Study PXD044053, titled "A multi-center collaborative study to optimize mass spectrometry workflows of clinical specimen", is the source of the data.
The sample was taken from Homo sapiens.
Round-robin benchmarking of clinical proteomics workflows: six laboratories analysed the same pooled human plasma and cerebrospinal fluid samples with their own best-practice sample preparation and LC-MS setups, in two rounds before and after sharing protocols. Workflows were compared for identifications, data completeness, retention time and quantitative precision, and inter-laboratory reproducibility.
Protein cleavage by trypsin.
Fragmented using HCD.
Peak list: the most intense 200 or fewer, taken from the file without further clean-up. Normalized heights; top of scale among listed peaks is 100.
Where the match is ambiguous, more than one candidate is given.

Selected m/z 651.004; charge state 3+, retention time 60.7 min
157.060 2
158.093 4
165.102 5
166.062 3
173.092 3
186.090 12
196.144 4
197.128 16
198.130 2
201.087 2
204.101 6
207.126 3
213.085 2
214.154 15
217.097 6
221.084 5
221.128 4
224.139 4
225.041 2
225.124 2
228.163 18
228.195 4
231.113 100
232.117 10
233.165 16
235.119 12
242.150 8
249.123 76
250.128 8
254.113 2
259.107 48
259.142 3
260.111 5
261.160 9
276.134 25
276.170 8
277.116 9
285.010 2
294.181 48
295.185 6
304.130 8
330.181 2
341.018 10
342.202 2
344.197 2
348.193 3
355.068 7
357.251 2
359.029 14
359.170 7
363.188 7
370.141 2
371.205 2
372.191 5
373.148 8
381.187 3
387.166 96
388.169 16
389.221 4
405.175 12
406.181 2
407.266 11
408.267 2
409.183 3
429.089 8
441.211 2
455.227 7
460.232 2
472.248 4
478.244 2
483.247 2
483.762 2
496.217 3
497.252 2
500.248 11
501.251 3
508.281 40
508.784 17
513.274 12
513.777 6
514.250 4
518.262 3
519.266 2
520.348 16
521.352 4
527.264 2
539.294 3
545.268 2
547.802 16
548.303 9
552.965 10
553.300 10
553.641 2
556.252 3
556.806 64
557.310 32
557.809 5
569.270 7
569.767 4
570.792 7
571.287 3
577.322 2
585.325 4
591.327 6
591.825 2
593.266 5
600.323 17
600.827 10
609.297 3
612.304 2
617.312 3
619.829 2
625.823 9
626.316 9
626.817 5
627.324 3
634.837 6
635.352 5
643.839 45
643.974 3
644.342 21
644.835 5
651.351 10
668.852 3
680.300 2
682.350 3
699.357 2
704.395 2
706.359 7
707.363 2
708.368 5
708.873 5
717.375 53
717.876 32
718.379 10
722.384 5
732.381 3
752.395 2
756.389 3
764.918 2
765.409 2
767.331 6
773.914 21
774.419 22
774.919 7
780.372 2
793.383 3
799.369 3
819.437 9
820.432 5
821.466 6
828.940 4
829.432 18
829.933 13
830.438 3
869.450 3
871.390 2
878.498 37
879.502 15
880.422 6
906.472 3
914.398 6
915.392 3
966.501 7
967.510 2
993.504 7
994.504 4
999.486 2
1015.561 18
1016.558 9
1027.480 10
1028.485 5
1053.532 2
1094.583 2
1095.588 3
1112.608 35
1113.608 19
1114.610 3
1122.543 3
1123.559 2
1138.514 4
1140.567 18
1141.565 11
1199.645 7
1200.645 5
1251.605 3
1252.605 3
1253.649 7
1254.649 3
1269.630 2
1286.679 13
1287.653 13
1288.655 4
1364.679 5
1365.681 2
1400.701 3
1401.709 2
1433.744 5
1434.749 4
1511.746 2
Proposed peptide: EFQLFSSPHGK[+58.0055]DLLFK
Match probability: 75%
Lower-ranked matches: -
Neutral mass: 1949.990 Da
Peak assignments: 207.126 -> int(PH-CO); 214.154 -> int(QL-CO); 233.165 -> int(LF-CO); 235.119 -> int(PH); 242.150 -> int(QL); 249.123 -> a2; 250.128 -> a2 isotope; 259.107 -> b2-H2O; 260.111 -> b2-H2O isotope; 261.160 -> int(LF); 276.134 -> int(FQ); 276.170 -> y2-H2O; 277.116 -> b2; 294.181 -> y2; 295.185 -> y2 isotope; 330.181 -> int(LFS-H2O); 342.202 -> int(DLL); 348.193 -> int(LFS); 381.187 -> int(HGK[+58.0055]); 387.166 -> b3-H2O; 388.169 -> b3-H2O isotope; 389.221 -> int(FQL); 405.175 -> b3; 406.181 -> b3 isotope; 407.266 -> y3; 408.267 -> y3 isotope; 409.183 -> int(SSPH); 478.244 -> int(PHGK[+58.0055]); 496.217 -> int(HGK[+58.0055]D); 500.248 -> b4-H2O; 501.251 -> b4-H2O isotope; 508.281 -> y8++; 508.784 -> y8++ isotope; 518.262 -> b4; 519.266 -> b4 isotope; 520.348 -> y4; 521.352 -> y4 isotope; 547.802 -> y9-H2O++; 548.303 -> y9-H2O++ isotope; 556.806 -> y9++; 557.310 -> y9++ isotope; 557.809 -> y9++ 2nd isotope; 591.327 -> y10-H2O++; 591.825 -> y10-H2O++ isotope; 593.266 -> int(PHGK[+58.0055]D); 600.323 -> y10++; 600.827 -> y10++ isotope; 634.837 -> y11-H2O++; 643.839 -> y11++; 644.342 -> y11++ isotope; 708.368 -> y12-H2O++; 708.873 -> y12-H2O++ isotope; 717.375 -> y12++; 717.876 -> y12++ isotope; 718.379 -> y12++ 2nd isotope; 764.918 -> y13-H2O++; 765.409 -> y13-NH3++; 773.914 -> y13++; 774.419 -> y13++ isotope; 774.919 -> y13++ 2nd isotope; 821.466 -> y6; 828.940 -> y14-H2O++; 829.432 -> y14-NH3++; 829.933 -> y14-NH3++ isotope; 830.438 -> y14-NH3++ 2nd isotope; 878.498 -> y7; 879.502 -> y7 isotope; 1015.561 -> y8; 1016.558 -> y8 isotope; 1094.583 -> y9-H2O; 1095.588 -> y9-NH3; 1112.608 -> y9; 1113.608 -> y9 isotope; 1114.610 -> y9 2nd isotope; 1199.645 -> y10; 1200.645 -> y10 isotope; 1269.630 -> y11-NH3; 1286.679 -> y11; 1433.744 -> y12; 1434.749 -> y12 isotope